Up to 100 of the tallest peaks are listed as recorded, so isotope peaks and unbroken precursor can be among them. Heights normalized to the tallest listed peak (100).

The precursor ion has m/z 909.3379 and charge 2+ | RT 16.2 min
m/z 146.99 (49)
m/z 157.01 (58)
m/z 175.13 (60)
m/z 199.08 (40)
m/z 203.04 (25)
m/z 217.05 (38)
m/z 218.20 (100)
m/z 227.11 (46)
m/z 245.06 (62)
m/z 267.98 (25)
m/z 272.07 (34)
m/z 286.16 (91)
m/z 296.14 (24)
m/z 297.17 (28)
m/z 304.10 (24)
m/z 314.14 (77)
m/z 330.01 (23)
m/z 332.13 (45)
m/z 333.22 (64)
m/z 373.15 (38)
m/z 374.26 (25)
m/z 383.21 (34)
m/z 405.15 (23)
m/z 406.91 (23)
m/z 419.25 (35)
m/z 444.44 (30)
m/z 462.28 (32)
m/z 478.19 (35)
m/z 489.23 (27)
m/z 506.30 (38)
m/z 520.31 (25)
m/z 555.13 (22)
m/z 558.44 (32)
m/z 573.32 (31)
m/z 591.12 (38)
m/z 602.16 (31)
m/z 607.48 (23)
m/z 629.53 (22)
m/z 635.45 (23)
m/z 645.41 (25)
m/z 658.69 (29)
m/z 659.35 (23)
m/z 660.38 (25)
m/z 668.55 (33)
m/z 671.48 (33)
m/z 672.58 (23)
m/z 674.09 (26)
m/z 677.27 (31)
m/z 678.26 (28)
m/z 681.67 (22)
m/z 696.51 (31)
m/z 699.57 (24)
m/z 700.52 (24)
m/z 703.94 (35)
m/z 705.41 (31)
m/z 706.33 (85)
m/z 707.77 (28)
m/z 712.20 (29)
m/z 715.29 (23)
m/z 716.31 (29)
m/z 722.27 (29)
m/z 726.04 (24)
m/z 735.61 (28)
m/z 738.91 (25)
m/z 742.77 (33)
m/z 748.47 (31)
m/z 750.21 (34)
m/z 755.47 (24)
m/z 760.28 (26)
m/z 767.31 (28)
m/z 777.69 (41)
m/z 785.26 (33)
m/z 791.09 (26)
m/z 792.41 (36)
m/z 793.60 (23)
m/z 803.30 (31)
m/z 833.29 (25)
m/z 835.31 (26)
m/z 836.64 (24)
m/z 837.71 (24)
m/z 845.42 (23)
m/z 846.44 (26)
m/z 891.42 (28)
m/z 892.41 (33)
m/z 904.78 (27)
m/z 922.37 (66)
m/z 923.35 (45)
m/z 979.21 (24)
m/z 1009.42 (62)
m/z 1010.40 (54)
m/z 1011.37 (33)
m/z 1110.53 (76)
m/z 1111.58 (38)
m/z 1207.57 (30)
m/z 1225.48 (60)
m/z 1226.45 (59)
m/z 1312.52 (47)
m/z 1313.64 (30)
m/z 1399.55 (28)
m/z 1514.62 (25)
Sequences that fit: {"SSEDSSDTSSEDEEDAK": 0.99}
Mods: none; Calculated mass: 1816.6606 Da; Precursor mass error: +0.3 ppm; Matched intensity: 32%; Cleavages seen: 13 of 16; From protein: Treacle protein (Tcof1, O08784); Measured neutral mass: 1816.661 Da
Interpreted peaks: a2 or y1 = 146.99, b2 = 175.13, y2 = 218.20, b3-H2O = 286.16, b3 = 304.10, y3 = 333.22, b4 = 419.25, y4 = 462.28, a5 = 478.19, b5 = 506.30, y13++ = 700.52, y6 = 706.33, y7 = 835.31, y8 = 922.37, y8 isotope = 923.35, y9 = 1009.42, y10 = 1110.53, y10 isotope = 1111.58, y11 = 1225.48, y12 = 1312.52, y12 isotope = 1313.64, y13 = 1399.55, y14 = 1514.62

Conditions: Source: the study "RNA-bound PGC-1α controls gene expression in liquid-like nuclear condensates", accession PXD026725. In terms of species, the sample is from Mus musculus. Proteolysis: trypsin. Low-resolution MS/MS; allow 0.5 m/z on fragment masses.